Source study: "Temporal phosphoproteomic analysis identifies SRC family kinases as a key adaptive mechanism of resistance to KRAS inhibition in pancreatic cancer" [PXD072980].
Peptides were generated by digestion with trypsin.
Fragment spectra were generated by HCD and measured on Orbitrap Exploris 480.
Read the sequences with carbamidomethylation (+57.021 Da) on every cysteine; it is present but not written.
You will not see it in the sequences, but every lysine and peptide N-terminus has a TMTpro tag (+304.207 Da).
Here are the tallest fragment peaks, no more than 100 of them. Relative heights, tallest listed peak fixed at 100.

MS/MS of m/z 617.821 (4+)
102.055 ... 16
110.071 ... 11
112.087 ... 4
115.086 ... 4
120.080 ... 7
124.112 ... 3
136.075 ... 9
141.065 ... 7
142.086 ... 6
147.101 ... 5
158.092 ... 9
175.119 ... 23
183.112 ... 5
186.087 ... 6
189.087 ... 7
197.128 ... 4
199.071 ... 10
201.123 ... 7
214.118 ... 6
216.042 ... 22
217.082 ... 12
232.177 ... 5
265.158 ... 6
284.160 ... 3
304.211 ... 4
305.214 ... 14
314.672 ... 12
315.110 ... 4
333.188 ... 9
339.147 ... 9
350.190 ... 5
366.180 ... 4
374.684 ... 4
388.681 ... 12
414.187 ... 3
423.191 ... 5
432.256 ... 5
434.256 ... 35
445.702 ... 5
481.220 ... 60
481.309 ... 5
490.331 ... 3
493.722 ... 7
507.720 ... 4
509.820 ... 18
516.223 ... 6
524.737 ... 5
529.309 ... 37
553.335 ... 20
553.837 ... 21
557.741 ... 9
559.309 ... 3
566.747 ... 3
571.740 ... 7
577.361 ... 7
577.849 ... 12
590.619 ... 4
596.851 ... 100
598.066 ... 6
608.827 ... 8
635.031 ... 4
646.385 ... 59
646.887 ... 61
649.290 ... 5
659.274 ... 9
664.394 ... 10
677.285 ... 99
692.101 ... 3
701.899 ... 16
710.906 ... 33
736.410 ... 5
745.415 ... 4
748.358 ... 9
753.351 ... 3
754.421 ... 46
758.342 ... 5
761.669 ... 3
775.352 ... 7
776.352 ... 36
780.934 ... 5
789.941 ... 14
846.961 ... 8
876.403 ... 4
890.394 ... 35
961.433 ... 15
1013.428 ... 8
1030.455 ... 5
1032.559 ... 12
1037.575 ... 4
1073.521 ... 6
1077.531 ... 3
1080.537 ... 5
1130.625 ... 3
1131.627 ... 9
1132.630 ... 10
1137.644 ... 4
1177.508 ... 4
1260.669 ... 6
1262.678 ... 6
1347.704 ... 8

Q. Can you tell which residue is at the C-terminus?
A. R (arginine).

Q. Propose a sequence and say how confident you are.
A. EY(+79.97)VNASEVSSGKPVSAR
Estimated confidence: 99%

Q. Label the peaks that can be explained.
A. 175.12 [y1+], 333.19 [y3+], 432.26 [y4+], 529.31 [y5+], 265.16 [y5++], 481.31 [y6++], 509.82 [y7++], 553.34 [y8++], 596.85 [y9++], 646.39 [y10++], 710.91 [y11++], 754.42 [y12++], 789.94 [y13++], 846.96 [y14++], 434.26 [b1+], 677.29 [b2+], 776.35 [b3+], 890.39 [b4+], 961.43 [b5+], 1177.51 [b7+], 158.09 [y1-NH3+], 701.90 [y11-H2O++], 745.42 [y12-H2O++], 780.93 [y13-H2O++], 659.27 [b2-H2O+], 758.34 [b3-H2O+], 1030.46 [b6-H2O+], 649.29 [a2+], 748.36 [a3+], 186.09 [int(NA)], 189.09 [int(SE-CO)], 197.13 [int(PV)], 199.07 [int(SE-H2O)], 214.12 [int(VN)], 217.08 [int(SE)], 284.16 [int(PVS)], 490.33 [int(GK)], 577.36 [int(SGK)], 664.39 [int(SSGK)], 102.06 [E immonium], 112.09 [R-NH3 immonium], 136.08 [Y immonium], 216.04 [Y(ph) immonium], 305.21 [intact tag], 553.84 [y8++ 13C], 646.89 [y10++ 13C]

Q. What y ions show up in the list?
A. y1, y3, y4, y5, y6, y7, y8, y9, y10, y11, y12, y13 and y14.

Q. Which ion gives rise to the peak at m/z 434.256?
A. You are looking at b1+ at m/z 434.256, which corresponds to the first residue (E), charge 1+.

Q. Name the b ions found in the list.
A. b1, b2, b3, b4, b5 and b7.

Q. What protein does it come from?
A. Zinc finger protein 185 (ZNF185, O15231), residues 580 to 596.